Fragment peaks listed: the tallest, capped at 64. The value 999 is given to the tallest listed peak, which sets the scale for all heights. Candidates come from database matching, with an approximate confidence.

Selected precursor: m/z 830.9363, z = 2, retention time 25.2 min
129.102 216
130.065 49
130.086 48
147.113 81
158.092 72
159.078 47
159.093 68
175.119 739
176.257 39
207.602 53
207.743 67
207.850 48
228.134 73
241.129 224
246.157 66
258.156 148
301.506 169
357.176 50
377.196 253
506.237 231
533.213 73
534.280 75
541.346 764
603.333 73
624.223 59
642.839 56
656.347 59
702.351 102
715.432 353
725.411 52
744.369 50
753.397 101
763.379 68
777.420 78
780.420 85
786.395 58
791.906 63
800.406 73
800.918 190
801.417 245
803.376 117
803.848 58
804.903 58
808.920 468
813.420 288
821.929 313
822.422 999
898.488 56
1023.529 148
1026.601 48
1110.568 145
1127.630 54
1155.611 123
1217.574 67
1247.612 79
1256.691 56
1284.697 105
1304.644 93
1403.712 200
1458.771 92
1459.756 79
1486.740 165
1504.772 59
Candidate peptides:
1. TRVGHSFIKEEMAR	99%
PTMs: none | Formula: C71H117N23O21S | Matched intensity: 49% | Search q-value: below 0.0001 | Species: Streptomyces peucetius | Neutral mass: 1659.858 Da | Order not fixed by the main ion series: F7-I8
Matched peaks:
  175.12 y1
  246.16 y2
  377.20 y3
  506.24 y4
  763.38 y6
  1023.53 y8
  1110.57 y9
  1247.61 y10
  1304.64 y11
  1403.71 y12
  702.35 y12^2
  780.42 y13^2
  258.16 b2
  898.49 b8
  1026.60 b9
  1155.61 b10
  642.84 b11^2
  1486.74 b13
  158.09 y1-NH3
  241.13 b2-NH3
  534.28 b5-NH3
  1127.63 a10
  821.93 parent-H2O^2
  822.42 parent-NH3^2

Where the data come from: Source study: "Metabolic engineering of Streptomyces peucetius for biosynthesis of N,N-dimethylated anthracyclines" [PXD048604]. Organism(s): Streptomyces peucetius subsp. caesius. Digestion enzyme: trypsin. How were the spectra acquired? On Q Exactive HF, using HCD.